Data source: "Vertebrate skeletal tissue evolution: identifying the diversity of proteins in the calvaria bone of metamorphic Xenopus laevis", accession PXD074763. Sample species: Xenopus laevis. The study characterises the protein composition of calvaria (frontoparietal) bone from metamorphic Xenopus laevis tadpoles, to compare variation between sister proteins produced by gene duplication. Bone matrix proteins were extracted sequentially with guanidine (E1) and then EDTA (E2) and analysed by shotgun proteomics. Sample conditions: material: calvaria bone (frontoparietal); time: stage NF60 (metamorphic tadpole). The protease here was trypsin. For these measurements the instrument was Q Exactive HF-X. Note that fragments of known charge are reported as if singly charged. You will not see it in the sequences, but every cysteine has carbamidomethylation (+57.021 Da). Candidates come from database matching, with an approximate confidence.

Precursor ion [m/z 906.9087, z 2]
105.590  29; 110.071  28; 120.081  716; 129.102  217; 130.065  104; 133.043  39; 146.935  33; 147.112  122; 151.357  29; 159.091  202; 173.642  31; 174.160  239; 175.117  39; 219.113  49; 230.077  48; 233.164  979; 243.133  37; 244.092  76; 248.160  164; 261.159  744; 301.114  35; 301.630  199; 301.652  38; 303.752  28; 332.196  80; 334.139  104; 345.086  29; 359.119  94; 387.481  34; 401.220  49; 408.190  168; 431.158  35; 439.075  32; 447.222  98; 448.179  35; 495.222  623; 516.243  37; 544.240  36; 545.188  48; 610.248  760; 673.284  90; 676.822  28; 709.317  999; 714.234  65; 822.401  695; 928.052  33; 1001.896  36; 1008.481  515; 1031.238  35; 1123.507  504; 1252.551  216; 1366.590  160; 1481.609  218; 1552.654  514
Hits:
1. LFADNEDWIVDSCTK, 0.99
Mass error: -0.4 ppm | Bonds covered: 13 of 14 | Source protein: Thrombospondin-2 (thbs2.S, A0A974HHB2) | Residues: 330-344 | Protein's organism: Xenopus laevis
Interpreted peaks:
105.590  29 "none"; 110.071  28 "none"; 120.081  716 "imm F"; 129.102  217 "y1-H2O"; 130.065  104 "none"; 133.043  39 "imm C(cam)"; 146.935  33 "none"; 147.112  122 "y1"; 151.357  29 "none"; 159.091  202 "imm W"; 173.642  31 "none"; 174.160  239 "none"; 175.117  39 "none"; 219.113  49 "int FA"; 230.077  48 "int DN"; 233.164  979 "a2"; 243.133  37 "none"; 244.092  76 "int NE"; 248.160  164 "y2"; 261.159  744 "b2"; 301.114  35 "int ADN"; 301.630  199 "none"; 301.652  38 "none"; 303.752  28 "none"; 332.196  80 "b3"; 334.139  104 "int FAD"; 345.086  29 "none"; 359.119  94 "int DNE"; 387.481  34 "none"; 401.220  49 "none"; 408.190  168 "y3"; 431.158  35 "int EDW"; 439.075  32 "none"; 447.222  98 "b4"; 448.179  35 "int FADN"; 495.222  623 "y4"; 516.243  37 "none"; 544.240  36 "b5-NH3"; 545.188  48 "none"; 610.248  760 "y5"; 673.284  90 "b6-NH3"; 676.822  28 "none"; 709.317  999 "y6"; 714.234  65 "none"; 822.401  695 "y7"; 928.052  33 "none"; 1001.896  36 "none"; 1008.481  515 "y8"; 1031.238  35 "none"; 1123.507  504 "y9"; 1252.551  216 "y10"; 1366.590  160 "y11"; 1481.609  218 "y12"; 1552.654  514 "y13"